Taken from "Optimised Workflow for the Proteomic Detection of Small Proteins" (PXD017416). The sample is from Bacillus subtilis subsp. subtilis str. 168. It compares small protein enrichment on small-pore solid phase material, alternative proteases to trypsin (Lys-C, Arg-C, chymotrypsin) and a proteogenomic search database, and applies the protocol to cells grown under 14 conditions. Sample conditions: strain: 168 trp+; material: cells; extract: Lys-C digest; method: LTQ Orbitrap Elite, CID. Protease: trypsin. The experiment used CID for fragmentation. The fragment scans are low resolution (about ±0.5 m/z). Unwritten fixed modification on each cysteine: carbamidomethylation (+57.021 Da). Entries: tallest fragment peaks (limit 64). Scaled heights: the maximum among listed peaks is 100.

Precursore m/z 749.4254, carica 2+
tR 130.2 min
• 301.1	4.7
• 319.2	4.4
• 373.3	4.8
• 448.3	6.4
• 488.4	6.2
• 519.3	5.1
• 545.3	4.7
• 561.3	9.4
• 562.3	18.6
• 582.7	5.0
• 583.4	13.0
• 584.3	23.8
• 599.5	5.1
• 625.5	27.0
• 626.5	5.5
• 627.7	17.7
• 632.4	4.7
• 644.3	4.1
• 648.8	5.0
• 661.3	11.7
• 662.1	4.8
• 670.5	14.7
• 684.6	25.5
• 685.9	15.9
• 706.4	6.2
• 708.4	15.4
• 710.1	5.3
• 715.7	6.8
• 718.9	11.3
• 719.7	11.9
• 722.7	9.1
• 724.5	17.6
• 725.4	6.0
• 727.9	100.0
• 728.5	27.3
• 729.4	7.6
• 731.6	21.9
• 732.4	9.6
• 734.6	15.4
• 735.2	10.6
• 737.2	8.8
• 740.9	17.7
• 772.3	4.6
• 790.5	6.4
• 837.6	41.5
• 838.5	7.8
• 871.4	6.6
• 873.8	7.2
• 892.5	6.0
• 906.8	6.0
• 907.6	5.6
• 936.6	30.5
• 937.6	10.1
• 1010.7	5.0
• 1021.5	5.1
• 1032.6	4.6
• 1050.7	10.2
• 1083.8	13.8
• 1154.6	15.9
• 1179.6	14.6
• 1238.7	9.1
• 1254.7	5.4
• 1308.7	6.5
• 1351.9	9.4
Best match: [Carbamyl]-SLGNFVLVHDIIK
Confidence in the match: 0.85
Chemical formula: C69H112N18O19
Theoretical neutral mass: 1496.8351 Da
Mass error: +0.8 ppm
Explained intensity: 35%
Backbone bonds with an ion: 12 of 12
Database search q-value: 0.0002
From protein: Cysteine--tRNA ligase (cysS, Q06752)
Residues: 270-282
Species: Bacillus subtilis
Peak assignments:
| m/z | ion |
|---|---|
| 373.3 | y3 +IIK |
| 488.4 | y4 +D |
| 625.5 | y5 +H |
| 724.5 | y6 +V |
| 837.6 | y7 +L |
| 936.6 | y8 +V |
| 1083.8 | y9 +F |
| 599.5 | y10^2+ +N |
| 1254.7 | y11 +G |
| 684.6 | y12^2+ +L |
| 301.1 | b3 +[Carbamyl]-SLG |
| 562.3 | b5 +NF |
| 661.3 | b6 +V |
| 1010.7 | b9 +LVH |
| 1238.7 | b11 +DI |
| 1351.9 | b12 +I |
| 545.3 | b5-NH3 |
| 644.3 | b6-NH3 |
| 626.5 | y5 M+1 |
| 662.1 | b6 M+1 |
| 725.4 | y6 M+1 |
| 838.5 | y7 M+1 |
| 937.6 | y8 M+1 |